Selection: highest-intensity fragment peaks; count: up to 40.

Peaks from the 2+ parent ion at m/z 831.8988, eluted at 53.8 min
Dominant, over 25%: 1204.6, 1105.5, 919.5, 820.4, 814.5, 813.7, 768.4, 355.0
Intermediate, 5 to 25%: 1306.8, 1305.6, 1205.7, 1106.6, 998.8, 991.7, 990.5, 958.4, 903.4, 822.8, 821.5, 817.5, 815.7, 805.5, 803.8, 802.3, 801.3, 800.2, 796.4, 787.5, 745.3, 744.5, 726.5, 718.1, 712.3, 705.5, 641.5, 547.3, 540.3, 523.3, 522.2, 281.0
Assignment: GVNSTVDAVN(+0.98)GTWDVK
Est. probability: 99%
Mods: deamidation on N10
Monoisotopic mass: 1661.7897 Da
Precursor mass error: -4.0 ppm
Matched intensity: 43%
Neutral mass: 1661.783 Da
Stretches of unproven order: V2-S4, G11-T12, W13-K16
Identified fragments: b6-18 at 540.3; y4 at 547.3; y6 at 705.5; b8 at 744.5; y15^2+ at 803.8; y7 at 820.4; y7 isotope at 821.5; prec-18^2+ at 822.8; y8 at 919.5; b10 at 958.4; y9 at 990.5; y10 at 1105.5; y10 isotope at 1106.6; y11 at 1204.6; y11 isotope at 1205.7; y12 at 1305.6

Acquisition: Proteins were proteolysed with trypsin. Setup: LTQ Orbitrap Velos, CID. Expect fragment mass errors of up to 0.5 m/z.